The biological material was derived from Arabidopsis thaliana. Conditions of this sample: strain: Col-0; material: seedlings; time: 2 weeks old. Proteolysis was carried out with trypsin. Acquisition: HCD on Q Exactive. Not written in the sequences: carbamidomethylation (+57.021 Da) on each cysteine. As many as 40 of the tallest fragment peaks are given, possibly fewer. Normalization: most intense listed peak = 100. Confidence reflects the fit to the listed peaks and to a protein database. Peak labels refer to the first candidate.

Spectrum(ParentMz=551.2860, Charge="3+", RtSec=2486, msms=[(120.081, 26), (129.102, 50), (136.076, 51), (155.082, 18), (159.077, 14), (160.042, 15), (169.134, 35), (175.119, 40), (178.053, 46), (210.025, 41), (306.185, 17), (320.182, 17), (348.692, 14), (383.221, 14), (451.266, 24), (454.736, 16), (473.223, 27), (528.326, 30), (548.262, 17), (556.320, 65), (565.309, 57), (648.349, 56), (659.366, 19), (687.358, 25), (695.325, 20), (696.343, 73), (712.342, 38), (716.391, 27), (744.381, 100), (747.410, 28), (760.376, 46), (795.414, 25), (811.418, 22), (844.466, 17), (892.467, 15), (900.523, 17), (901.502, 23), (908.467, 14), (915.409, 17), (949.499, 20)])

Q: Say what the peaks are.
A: 175.119 is y1+ +R, 451.266 is y3+ +YL, 565.309 is y4+ +N, 712.342 is y5+ +M[Oxidation], 811.418 is y6+ +V, 908.467 is y7+ +P, 454.736 is y7++, 556.320 is b6+, 687.358 is b7+ +M, 744.381 is b8+ +G, 648.349 is y5-CH4SO+, 747.410 is y6-CH4SO+, 844.466 is y7-CH4SO+, 528.326 is a6+, 659.366 is a7+, 716.391 is a8+, 136.076 is imm(Y)

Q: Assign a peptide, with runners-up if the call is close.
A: {"ALRGSAMGPVM[Oxidation]NYLR": "95%"}